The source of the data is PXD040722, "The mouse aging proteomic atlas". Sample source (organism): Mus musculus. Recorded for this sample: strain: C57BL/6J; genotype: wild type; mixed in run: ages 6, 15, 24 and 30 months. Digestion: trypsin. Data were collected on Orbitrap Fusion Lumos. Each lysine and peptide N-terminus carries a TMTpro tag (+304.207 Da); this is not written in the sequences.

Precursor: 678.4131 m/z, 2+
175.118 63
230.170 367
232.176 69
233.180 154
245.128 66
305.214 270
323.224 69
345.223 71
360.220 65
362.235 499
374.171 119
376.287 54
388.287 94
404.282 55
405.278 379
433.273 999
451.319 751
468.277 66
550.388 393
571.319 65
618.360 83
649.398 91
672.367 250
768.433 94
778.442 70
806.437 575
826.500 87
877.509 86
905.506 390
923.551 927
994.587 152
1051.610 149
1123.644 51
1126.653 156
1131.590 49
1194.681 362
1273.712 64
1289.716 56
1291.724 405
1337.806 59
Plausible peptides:
#1 GAPFEVK, 98%
Chemical formula: C51[13C]14H104N10[15N]4O16
Monoisotopic mass: 1354.8106 Da
Share of listed intensity explained: 65%
Bond coverage: 5 of 6
Protein match: Aminoacyl tRNA synthase complex-interacting multifunctional protein 1 (Aimp1, P31230)
Residues whose order the peaks leave open: F4-E5
Ion assignments:
433.273  b2
923.551  y5
451.319  y1
806.437  b5
362.235  b1
550.388  y2
905.506  b6
405.278  a2
305.214  cleaved tag
994.587  y6
374.171  internal PFE
826.500  y4
877.509  a6
778.442  a5
245.128  internal PF